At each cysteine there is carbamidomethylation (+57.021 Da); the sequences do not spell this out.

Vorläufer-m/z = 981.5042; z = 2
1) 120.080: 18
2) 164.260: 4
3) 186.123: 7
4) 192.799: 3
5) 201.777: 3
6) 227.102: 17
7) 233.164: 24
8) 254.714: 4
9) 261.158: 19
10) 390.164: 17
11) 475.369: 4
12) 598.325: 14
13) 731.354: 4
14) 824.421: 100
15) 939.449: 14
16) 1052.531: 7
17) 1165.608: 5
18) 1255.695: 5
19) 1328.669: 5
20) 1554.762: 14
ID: FLFPEYILDPEPQPTR (confidence 0.99)
Modified residues: none
Chemical formula: C94H136N20O26
Precursor mass error: +0.2 ppm
Share of listed intensity explained: 90%
Backbone bonds with an ion: 8 of 15
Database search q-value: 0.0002
Taxon: Homo sapiens
Neutral mass: 1960.994 Da
Labelled peaks:
120.08,imm. F
227.10,PE internal
233.16,a2
261.16,b2
390.16,PEY internal
598.33,y5
731.35,PEYILD internal
824.42,y7
939.45,y8
1052.53,y9
1165.61,y10
1328.67,y11
1554.76,y13

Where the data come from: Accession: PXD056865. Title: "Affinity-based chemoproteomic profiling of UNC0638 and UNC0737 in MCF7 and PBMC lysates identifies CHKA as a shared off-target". Species of origin: Homo sapiens. Experimental condition: strain: peripheral blood mononuclear cells; material: whole cell lysate; extract: affinity pull-down on immobilised UNC0965 (biotinylated UNC0638). Protease used: trypsin. MS used: Q Exactive. Where isotope peaks gave a fragment's charge, it was converted to its singly charged m/z.